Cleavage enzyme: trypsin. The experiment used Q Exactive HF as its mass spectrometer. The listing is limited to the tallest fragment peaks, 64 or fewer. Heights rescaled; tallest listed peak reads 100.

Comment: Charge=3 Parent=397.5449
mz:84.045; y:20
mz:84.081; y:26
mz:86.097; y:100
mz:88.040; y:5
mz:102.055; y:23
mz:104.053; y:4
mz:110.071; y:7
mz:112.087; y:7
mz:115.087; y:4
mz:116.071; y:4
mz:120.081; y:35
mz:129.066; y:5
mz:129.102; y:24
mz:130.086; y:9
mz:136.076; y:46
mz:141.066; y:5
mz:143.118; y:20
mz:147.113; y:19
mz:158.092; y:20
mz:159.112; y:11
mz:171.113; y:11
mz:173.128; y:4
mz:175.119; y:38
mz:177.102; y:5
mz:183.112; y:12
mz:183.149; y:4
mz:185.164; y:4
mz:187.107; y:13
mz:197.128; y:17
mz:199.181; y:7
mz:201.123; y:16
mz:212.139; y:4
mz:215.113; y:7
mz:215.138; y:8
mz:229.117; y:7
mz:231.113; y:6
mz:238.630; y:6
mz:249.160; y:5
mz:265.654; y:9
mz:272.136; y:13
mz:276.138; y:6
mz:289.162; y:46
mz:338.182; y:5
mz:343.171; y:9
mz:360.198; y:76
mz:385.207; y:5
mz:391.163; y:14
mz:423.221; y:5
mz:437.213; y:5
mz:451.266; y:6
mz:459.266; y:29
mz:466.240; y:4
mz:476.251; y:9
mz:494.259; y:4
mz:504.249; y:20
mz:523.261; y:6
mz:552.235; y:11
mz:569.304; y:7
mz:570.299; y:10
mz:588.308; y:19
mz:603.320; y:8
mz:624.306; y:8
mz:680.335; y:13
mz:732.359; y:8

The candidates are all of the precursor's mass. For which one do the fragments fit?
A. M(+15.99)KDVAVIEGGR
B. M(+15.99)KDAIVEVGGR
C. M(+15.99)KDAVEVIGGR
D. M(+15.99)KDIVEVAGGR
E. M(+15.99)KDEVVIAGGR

Select D (M(+15.99)KDIVEVAGGR). Series b and y, matched ions: 4 for A, 4 for B, 4 for C, 10 for D and 5 for E.

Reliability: 0.99
Fragment ions:
- L/I immonium, 86.097
- y(4), 360.198
- y(3), 289.162
- y(1), 175.119
- y(5), 459.266
- K-NH3 immonium, 84.081
- E immonium, 102.055
- b(4), 504.249
- VA-CO internal, 143.118
- E-H2O immonium, 84.045
- y(1)-NH3, 158.092
- y(6), 588.308
- DI-CO internal, 201.123
- b(3), 391.163
- y(3)-NH3, 272.136
- VA internal, 171.113
- y(6)-H2O, 570.299
- y(4)-NH3, 343.171
- a(4), 476.251
- b(6), 732.359
- b(5), 603.320
- R-NH3 immonium, 112.087
- y(2)-NH3, 215.113
- DI internal, 229.117
- b(2), 276.138
- AG internal, 129.066
- D immonium, 88.040
- b(2)-CH4SO, 212.139
- M immonium, 104.053